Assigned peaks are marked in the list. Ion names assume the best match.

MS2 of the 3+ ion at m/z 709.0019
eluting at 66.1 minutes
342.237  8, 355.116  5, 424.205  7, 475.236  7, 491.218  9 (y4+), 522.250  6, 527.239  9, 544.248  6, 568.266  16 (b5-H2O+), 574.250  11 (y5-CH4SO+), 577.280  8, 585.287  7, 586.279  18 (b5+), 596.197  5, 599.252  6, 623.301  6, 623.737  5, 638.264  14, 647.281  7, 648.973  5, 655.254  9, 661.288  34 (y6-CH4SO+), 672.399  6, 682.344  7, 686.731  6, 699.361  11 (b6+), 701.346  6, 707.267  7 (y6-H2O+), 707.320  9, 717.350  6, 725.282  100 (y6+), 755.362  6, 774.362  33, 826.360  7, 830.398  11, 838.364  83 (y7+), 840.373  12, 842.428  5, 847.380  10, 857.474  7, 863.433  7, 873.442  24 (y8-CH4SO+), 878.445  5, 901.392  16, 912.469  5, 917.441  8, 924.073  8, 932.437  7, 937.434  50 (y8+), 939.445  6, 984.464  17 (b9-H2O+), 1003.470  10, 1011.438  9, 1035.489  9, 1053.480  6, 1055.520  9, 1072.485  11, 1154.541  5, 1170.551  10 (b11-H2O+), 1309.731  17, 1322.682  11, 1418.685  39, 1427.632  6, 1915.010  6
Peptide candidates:
#1 ELQSQISDTSVVLSM(ox)DNSR, probability 0.90
Mods: oxidation on M15 | Molecular formula: C85H145N25O36S | Precursor error: -7.8 ppm | Matched intensity: 46% | Backbone bonds with an ion: 6 of 18 | Precursor neutral mass: 2123.984 Da | Order not fixed by the main ion series: E1-Q5, S7-V11, S14-M15, D16-R19

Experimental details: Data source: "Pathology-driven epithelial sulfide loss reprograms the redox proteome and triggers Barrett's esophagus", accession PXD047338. Material from Homo sapiens was analysed. Conditions of this sample: material: esophageal biopsy. Proteins were subjected to digestion with trypsin. MS used: timsTOF Pro 2.